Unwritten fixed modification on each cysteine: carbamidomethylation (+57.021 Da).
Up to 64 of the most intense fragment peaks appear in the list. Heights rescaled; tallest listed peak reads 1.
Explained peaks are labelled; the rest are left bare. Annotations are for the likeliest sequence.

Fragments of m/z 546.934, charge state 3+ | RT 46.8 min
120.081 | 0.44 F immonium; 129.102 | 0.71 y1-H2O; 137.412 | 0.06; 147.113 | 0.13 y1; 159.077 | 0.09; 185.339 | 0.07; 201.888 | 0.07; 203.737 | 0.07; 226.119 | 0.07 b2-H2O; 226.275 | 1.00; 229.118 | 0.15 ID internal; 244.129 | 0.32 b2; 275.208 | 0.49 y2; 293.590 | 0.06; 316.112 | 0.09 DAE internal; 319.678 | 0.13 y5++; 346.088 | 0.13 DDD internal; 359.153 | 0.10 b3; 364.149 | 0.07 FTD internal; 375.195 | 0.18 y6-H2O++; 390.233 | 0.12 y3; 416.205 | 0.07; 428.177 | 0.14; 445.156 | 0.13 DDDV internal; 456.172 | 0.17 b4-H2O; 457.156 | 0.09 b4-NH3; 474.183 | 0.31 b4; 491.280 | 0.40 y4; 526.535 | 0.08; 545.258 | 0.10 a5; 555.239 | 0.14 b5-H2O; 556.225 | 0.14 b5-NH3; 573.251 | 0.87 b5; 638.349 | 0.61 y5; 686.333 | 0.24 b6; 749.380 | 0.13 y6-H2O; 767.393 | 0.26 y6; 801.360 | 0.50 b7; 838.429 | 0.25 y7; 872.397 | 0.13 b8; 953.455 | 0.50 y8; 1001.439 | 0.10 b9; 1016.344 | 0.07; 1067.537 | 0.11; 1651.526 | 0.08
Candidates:
- KDDDVIDAEFTDKK | secure
Calculated mass: 1637.7784 Da | Bonds covered: 12 of 13 | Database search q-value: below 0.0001 | Neutral mass: 1637.780 Da

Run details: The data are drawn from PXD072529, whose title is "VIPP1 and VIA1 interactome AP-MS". The study's record names Synechocystis sp. PCC 6803 and Chlamydomonas reinhardtii. Sample details: extract: co-immunoprecipitation eluate, in-gel trypsin digest. Enzyme: trypsin. Peptides were fragmented with HCD.